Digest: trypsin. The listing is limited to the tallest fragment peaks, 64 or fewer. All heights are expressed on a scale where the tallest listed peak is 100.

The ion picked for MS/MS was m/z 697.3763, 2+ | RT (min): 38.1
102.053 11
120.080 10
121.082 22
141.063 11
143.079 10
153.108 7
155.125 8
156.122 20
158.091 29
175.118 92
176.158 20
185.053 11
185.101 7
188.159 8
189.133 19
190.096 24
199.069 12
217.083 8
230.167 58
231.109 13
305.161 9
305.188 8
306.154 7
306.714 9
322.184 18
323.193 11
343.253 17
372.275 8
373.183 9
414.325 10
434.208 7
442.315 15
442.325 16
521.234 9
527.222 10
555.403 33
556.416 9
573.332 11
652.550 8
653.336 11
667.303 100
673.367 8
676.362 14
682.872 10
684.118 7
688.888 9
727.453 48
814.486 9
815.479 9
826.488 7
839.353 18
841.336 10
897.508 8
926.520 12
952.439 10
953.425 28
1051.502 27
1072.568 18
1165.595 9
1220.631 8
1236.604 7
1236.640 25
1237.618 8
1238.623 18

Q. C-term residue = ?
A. R, arginine.

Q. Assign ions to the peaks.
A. 175.118 y_1, 322.184 y_2, 667.303 y_5, 839.353 y_7, 952.439 y_8, 1051.502 y_9, 343.253 b_1, 442.325 b_2, 555.403 b_3, 727.453 b_5, 814.486 b_6, 1072.568 b_8, 158.091 y_1-NH3, 305.161 y_2-NH3, 434.208 y_3-NH3, 414.325 a_2, 199.069 internal-SE-H2O, 217.083 internal-SE, 120.080 imm(F), 230.167 tag ion

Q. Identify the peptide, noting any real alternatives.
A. [TMT6plex]-LVLGDSEEFR
Match probability: 99%
Alternative assignments: none in contention

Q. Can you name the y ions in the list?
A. y1, y2, y5, y7, y8 and y9.

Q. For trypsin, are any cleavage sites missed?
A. Zero missed sites.

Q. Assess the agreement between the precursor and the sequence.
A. -5.1 ppm, based on a calculated m/z of 697.3799.